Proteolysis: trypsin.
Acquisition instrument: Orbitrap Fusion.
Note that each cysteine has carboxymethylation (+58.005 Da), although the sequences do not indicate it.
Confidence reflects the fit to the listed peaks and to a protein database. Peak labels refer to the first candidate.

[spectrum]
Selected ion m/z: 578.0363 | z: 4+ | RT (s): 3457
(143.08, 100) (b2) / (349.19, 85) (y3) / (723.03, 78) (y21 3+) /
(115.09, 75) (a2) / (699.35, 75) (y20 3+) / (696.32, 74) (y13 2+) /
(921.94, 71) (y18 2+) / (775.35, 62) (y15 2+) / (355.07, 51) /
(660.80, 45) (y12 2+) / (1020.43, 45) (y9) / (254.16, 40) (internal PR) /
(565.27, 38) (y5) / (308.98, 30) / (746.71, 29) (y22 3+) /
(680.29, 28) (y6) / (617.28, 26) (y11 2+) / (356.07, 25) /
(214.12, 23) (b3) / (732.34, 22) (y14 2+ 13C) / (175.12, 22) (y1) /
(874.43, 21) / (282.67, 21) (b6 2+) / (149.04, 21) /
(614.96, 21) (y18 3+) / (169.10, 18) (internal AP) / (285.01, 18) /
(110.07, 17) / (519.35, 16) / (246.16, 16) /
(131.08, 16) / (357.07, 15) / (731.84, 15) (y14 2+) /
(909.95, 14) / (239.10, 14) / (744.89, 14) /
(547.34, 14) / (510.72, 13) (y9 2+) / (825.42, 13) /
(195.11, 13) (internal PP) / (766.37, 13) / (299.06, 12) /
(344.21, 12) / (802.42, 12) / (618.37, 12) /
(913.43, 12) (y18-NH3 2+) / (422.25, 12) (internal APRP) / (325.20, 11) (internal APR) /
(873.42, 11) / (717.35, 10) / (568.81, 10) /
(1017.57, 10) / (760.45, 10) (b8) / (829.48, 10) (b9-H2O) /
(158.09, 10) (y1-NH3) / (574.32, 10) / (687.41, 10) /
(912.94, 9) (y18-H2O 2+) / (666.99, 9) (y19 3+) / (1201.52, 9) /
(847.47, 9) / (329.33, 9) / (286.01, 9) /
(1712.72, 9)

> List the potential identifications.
{"AAAPRPPVSAASGRPQDDTDSSR": "near certain"}

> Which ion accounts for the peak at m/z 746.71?
At m/z 746.71: y22 3+, corresponding to the last 22 residues (AAPRPPVSAASGRPQDDTDSSR), charge 3+.

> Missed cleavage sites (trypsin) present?
Count: 0.

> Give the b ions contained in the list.
b2, b3, b6 and b8.

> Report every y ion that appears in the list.
y1, y3, y5, y6, y9, y11, y12, y13, y14, y15, y18, y19, y20, y21 and y22.